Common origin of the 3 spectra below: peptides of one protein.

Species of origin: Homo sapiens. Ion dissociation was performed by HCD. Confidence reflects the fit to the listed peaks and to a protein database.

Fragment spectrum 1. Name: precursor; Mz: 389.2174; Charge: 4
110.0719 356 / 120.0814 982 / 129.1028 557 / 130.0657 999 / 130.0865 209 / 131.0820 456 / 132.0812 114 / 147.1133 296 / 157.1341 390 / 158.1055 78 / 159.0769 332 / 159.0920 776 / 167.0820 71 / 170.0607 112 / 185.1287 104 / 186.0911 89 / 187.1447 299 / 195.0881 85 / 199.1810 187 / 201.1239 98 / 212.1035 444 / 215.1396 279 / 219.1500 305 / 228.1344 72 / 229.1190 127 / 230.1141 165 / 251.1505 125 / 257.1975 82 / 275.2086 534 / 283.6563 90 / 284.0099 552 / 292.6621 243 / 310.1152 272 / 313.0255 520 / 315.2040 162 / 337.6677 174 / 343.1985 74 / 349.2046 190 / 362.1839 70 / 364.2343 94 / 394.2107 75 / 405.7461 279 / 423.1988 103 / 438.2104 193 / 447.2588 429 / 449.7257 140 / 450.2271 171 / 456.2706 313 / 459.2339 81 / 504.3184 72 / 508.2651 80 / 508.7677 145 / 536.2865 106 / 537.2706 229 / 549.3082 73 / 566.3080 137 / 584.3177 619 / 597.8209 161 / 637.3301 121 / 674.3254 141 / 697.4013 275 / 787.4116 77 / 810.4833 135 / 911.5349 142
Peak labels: 159.0920: Imm-W, 584.3177: y5, 129.1028: y1-H2O, 275.2086: y2, 131.0820: a2, 212.1035: b3-H2O, 447.2588: y4, 157.1341: internal-AI-CO, 110.0719: Imm-H, 159.0769: b2, 456.2706: y8^2+, 187.1447: internal-TL-CO, 147.1133: y1, 215.1396: internal-TL, 405.7461: y7^2+, 697.4013: y6, 310.1152: internal-HGD, 292.6621: y5^2+, 130.0865: y1-NH3, 438.2104: internal-HGDK, 349.2046: y6^2+, 230.1141: b3, 315.2040: a4, 597.8209: y10-NH3^2+, 911.5349: y8, 566.3080: y5-H2O, 810.4833: y7, 251.1505: internal-IH, 185.1287: internal-AI, 423.1988: internal-IHGD, 364.2343: internal-LIH, 283.6563: y5-H2O^2+, 195.0881: internal-HG, 257.1975: y2-H2O, 343.1985: b4, 549.3082: y9^2+, 228.1344: internal-IN
Candidate: ASAINWTLIHGDKK
Confidence in the match: 0.99
Also possible: n/a

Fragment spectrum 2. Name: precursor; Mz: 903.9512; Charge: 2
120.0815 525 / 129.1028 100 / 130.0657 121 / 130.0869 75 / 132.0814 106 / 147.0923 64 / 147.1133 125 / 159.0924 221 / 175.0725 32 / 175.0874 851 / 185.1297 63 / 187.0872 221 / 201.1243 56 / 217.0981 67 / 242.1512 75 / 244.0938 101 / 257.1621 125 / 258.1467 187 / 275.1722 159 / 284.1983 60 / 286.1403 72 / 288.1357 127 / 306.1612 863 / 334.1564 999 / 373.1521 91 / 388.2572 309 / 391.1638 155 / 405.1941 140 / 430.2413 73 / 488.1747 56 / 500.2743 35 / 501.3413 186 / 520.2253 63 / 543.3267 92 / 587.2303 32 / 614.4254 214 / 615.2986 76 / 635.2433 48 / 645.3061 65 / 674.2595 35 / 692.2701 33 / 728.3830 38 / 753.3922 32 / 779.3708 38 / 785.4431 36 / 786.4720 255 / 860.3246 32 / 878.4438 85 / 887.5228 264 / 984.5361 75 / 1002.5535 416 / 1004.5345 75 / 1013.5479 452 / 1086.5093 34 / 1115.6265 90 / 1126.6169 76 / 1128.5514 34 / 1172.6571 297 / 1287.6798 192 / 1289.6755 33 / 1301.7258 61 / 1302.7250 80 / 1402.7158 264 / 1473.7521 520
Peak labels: 334.1564: b2, 306.1612: a2, 120.0815: Imm-F, 1473.7521: y14, 1002.5535: y9, 388.2572: y3, 1172.6571: y11, 1402.7158: y13, 887.5228: y8, 786.4720: y7, 159.0924: Imm-W, 614.4254: y5, 1287.6798: y12, 258.1467: y2-NH3, 501.3413: y4, 275.1722: y2, 405.1941: b3, 147.1133: y1, 257.1621: y2-H2O, 129.1028: y1-H2O, 373.1521: internal-WAD, 1115.6265: y10, 242.1512: internal-LQ, 984.5361: y9-H2O, 130.0869: y1-NH3, 286.1403: internal-DGL, 520.2253: b4, 635.2433: b5, 674.2595: b6-H2O, 692.2701: b6
Candidate: FWADDGLDTGDLLLQK
Confidence in the match: 0.99
Also possible: n/a

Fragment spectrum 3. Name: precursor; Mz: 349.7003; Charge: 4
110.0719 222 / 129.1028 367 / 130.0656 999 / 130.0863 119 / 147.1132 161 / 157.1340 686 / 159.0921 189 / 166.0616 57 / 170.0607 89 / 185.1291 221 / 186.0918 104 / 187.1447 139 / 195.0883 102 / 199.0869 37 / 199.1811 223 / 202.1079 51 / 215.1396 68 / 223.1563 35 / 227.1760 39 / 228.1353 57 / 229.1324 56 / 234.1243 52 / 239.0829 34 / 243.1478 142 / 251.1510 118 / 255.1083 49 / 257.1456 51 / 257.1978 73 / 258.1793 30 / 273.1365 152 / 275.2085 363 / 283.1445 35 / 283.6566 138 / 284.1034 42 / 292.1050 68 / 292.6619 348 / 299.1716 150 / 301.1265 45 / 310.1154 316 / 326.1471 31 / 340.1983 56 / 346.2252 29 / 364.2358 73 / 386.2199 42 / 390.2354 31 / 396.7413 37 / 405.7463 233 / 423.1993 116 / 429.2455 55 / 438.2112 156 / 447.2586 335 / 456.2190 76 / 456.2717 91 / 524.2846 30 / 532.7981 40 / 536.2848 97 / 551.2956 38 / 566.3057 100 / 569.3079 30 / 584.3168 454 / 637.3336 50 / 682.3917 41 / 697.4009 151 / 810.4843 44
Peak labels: 157.1340: a2, 584.3168: y5, 129.1028: y1-H2O, 275.2085: y2, 292.6619: y5^2+, 447.2586: y4, 310.1154: internal-HGD, 405.7463: y7^2+, 199.1811: internal-LI-CO, 110.0719: Imm-H, 185.1291: b2, 159.0921: Imm-W, 147.1132: y1, 438.2112: internal-HGDK, 697.4009: y6, 299.1716: b3, 187.1447: internal-TL-CO, 283.6566: y5-H2O^2+, 130.0863: y1-NH3, 251.1510: internal-IH, 423.1993: internal-IHGD, 195.0883: internal-HG, 566.3057: y5-H2O, 456.2717: y8^2+, 257.1978: y2-H2O, 364.2358: internal-LIH, 215.1396: internal-TL, 228.1353: internal-IN, 340.1983: y6-H2O^2+, 429.2455: y4-H2O, 810.4843: y7, 227.1760: internal-LI, 396.7413: y7-H2O^2+, 223.1563: internal-IH-CO, 390.2354: y3, 258.1793: y2-NH3
Candidate: AINWTLIHGDKK
Confidence in the match: 0.99
Also possible: n/a

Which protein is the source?
Cytosolic 10-formyltetrahydrofolate dehydrogenase (ALDH1L1, O75891).

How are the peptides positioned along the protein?
ASAINWTLIHGDKK (116-129), AINWTLIHGDKK (118-129), FWADDGLDTGDLLLQK (135-150).

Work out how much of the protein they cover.
The coverage comes to 30 of 902 residues, or 3%.